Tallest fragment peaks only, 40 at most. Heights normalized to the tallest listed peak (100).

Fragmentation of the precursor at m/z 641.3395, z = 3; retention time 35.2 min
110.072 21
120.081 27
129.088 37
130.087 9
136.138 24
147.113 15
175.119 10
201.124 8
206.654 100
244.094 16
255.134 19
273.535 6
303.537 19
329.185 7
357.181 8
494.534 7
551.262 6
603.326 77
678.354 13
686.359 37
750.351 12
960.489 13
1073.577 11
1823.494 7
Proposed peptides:
1. GADIIAHPANLVM[Oxidation]PYAPR (0.90)
Modified residues: oxidation on M13
Monoisotopic mass: 1920.9880 Da
Error: +4.5 ppm
From protein: CN hydrolase domain-containing protein (PF1017, Q8U233)
Protein's organism: Pyrococcus furiosus
Assignments: {"y1": 175.119, "y5": 603.326, "y6": 750.351, "b3": 244.094, "b4": 357.181, "b7": 678.354, "b10": 960.489, "b11": 1073.577, "y6-CH4SO": 686.359, "H immonium": 110.072}

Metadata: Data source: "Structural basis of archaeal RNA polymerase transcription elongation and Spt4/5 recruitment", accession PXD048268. Source organism: Pyrococcus furiosus. Conditions of this sample: material: His-tag affinity eluate from cell lysate; genotype: His-tagged rpoD (RNA polymerase subunit D); treatment: pulldown bait: His-tagged RNA polymerase; time: 12 hours growth; medium: half-strength SME with yeast extract, peptone, pyruvate; setting: 95 °C, anaerobic. Peptides were produced with trypsin as the protease. MS/MS acquired on Q Exactive HF.